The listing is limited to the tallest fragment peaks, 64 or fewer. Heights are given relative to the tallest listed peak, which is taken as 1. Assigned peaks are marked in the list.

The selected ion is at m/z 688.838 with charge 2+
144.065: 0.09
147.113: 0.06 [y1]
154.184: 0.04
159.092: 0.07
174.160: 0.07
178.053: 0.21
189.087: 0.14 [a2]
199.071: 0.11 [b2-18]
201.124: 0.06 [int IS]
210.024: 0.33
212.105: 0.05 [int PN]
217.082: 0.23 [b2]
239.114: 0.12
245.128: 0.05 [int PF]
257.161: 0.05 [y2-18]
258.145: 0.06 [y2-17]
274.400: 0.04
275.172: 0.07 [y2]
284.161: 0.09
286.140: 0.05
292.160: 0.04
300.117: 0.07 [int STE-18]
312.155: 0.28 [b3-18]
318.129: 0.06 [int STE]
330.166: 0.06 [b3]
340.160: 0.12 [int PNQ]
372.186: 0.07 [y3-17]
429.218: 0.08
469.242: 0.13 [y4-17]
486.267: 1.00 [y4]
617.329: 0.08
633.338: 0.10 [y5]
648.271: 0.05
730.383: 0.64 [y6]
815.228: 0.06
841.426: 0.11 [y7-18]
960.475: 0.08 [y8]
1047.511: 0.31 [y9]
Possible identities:
1. DTISTEPFPNQK	0.99
Elemental formula: C60H93N15O22
Theoretical neutral mass: 1375.6620 Da
Bonds covered: 8 of 11
Order taken from the database: D1-T2, T5-E6, P9-N10

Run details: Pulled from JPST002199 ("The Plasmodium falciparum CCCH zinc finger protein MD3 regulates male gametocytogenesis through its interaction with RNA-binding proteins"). The sample: organism: Plasmodium falciparum. The protease here was trypsin. How were the ions fragmented? By HCD.